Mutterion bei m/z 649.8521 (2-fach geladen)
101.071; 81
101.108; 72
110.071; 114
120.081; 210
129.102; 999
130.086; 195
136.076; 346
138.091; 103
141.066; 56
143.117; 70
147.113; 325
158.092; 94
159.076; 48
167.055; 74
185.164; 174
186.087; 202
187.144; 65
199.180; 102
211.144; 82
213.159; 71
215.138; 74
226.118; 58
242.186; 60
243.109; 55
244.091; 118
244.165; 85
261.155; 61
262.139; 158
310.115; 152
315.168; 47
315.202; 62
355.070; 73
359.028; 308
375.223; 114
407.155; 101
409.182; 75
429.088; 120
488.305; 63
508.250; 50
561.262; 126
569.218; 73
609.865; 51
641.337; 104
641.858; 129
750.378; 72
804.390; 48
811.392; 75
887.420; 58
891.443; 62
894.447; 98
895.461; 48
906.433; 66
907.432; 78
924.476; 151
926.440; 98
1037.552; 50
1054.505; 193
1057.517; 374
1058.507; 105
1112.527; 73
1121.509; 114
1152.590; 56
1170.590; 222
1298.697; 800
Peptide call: not identified
Measured neutral mass: 1297.690 Da

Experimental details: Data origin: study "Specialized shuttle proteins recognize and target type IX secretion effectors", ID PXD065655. The sample was taken from Flavobacterium johnsoniae. Experimental condition: strain: CJ1827 (streptomycin-resistant derivative of ATCC 17061); material: cell lysate; medium: Casitone Yeast Extract (CYE); extract: anti-GFP co-immunoprecipitation after DSSO cross-linking. The peptides result from digestion with trypsin. Spectrometer: Q Exactive Plus. Charge deconvolution was applied to those fragments whose charge was readable.